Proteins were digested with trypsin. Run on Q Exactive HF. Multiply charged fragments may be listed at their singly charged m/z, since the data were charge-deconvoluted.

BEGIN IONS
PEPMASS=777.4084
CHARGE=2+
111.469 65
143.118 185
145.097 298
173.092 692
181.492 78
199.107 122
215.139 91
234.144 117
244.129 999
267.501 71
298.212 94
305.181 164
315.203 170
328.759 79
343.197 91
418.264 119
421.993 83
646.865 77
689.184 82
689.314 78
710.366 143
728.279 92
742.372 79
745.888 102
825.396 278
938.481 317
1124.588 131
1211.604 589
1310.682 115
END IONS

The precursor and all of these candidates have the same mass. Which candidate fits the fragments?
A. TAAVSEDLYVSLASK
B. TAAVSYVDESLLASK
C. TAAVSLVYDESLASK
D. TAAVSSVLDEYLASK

It is D, TAAVSSVLDEYLASK. Count the b and y ions that match: 9 for A, 9 for B, 9 for C and 12 for D.

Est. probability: 99%
Fragment annotation: 234.14 y2 | 305.18 y3 | 418.26 y4 | 710.37 y6 | 825.40 y7 | 938.48 y8 | 1124.59 y10 | 1211.60 y11 | 1310.68 y12 | 173.09 b2 | 244.13 b3 | 343.20 b4 | 145.10 a2 | 315.20 a4